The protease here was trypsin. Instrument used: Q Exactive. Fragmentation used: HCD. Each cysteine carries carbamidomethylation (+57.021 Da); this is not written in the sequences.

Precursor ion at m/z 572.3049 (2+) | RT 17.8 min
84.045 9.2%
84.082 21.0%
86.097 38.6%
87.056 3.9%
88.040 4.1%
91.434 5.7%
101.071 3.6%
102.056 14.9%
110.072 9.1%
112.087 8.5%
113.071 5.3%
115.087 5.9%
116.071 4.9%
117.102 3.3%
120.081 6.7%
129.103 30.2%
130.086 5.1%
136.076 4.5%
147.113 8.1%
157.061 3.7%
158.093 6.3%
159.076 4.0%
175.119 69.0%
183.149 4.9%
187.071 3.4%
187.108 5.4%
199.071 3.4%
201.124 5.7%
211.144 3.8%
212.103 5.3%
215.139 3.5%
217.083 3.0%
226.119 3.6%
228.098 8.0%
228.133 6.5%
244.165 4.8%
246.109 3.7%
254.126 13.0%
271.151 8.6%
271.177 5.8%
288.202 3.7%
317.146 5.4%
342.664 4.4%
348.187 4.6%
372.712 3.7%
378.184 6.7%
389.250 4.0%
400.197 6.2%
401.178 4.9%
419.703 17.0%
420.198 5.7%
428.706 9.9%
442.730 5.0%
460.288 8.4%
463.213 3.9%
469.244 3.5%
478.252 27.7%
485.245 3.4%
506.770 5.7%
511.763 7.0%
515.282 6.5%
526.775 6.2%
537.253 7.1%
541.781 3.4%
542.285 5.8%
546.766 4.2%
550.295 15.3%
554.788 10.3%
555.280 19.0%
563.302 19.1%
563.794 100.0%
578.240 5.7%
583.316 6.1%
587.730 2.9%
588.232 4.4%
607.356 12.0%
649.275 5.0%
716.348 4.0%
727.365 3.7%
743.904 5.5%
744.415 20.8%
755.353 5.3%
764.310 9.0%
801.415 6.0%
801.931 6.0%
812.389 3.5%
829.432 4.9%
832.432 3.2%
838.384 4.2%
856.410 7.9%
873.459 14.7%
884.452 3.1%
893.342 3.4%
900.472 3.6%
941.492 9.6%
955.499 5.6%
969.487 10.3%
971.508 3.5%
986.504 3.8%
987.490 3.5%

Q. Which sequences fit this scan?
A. NREHFATIR - 99%

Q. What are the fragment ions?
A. 84.045: imm E-18; 86.097: imm L/I; 87.056: a1; 102.056: imm E; 110.072: imm H; 112.087: imm R-17; 120.081: imm F; 158.093: y1-17; 175.119: y1; 215.139: int. TI; 254.126: b2-17; 271.151: b2; 271.177: y2-17; 288.202: y2; 342.664: b5(2+); 372.712: y6(2+); 378.184: b6(2+); 389.250: y3; 400.197: b3; 419.703: b7-18(2+); 420.198: b7-17(2+); 428.706: b7(2+); 460.288: y4; 485.245: b8(2+); 506.770: y8-17(2+); 515.282: y8(2+); 537.253: b4; 563.302: p-18(2+); 563.794: p-17(2+); 607.356: y5; 727.365: a6; 744.415: y6; 755.353: b6; 838.384: b7-18; 856.410: b7; 873.459: y7; 941.492: a8; 969.487: b8
Likely co-fragmented peptide: KTARPNSEAPLSGSEDADDSNK (4+, m/z 573.02): 147.113: y1; 348.187: y3; 463.213: y4; 578.240: y5; 649.275: y6; 764.310: y7; 893.342: y8; 955.499: b9